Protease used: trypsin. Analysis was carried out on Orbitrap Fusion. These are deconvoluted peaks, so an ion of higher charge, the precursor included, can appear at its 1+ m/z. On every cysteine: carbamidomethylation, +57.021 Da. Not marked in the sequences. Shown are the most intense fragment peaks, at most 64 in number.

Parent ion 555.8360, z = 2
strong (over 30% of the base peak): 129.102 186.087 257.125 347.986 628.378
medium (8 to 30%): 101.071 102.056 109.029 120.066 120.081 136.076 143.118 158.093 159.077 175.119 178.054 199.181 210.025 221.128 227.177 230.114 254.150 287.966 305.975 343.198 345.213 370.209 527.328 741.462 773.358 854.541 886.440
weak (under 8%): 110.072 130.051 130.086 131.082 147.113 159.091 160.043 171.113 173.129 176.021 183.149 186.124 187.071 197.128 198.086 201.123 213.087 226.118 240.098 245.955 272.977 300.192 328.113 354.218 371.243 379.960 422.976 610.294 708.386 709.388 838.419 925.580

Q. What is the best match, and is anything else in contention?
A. NAALITGVPVR - 99%

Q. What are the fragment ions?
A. 158.09 is a2; 175.12 is y1; 186.09 is b2; 240.10 is b3-NH3; 254.15 is internal GVP; 257.13 is b3; 354.22 is y3-NH3; 370.21 is b4; 371.24 is y3; 527.33 is y5; 628.38 is y6; 741.46 is y7; 854.54 is y8; 925.58 is y9

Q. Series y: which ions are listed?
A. y1, y3, y5, y6, y7, y8 and y9.

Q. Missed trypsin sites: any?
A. No missed sites.

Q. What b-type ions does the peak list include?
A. b2, b3 and b4.

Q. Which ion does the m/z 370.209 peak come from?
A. What appears at m/z 370.209 is b4, namely the first 4 residues (NAAL), charge 1+.